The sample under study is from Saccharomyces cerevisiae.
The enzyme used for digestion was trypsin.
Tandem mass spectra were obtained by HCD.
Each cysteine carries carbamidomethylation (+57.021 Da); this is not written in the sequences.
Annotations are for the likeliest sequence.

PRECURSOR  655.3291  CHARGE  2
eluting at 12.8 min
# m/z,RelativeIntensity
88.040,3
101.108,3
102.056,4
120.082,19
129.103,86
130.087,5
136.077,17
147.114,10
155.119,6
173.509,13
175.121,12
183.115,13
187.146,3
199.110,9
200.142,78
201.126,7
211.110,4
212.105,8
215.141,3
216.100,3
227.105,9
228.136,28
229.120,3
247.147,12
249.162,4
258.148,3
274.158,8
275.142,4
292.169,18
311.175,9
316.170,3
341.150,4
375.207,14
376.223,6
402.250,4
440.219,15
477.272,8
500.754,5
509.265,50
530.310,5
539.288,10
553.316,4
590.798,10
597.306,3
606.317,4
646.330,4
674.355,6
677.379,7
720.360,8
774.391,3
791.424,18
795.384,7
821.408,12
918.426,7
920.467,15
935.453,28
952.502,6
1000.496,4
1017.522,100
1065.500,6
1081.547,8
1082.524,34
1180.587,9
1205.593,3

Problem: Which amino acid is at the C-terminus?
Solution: Lysine [K].

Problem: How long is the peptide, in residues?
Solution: Its length is 11 residues.

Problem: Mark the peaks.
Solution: 129.103 (y1-18); 200.142 (a2); 1082.524 (y9); 228.136 (b2); 935.453 (y8); 120.082 (imm. F); 375.207 (b3); 821.408 (y7); 147.114 (y1); 720.360 (y6); 477.272 (y4); 918.426 (y8-17); 376.223 (y3); 1065.500 (y9-17); 130.087 (y1-17); 646.330 (parent-18^2); 606.317 (y5); 211.110 (b2-17); 102.056 (imm. E); 101.108 (imm. K); 258.148 (y2-17)

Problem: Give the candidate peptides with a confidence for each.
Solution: NLFNTNETTQK
Confidence: confident

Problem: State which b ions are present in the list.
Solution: b2 and b3.

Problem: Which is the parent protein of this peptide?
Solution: Mitochondrial 2-oxodicarboxylate carrier 2 (ODC2, Q99297), residues 109 to 119.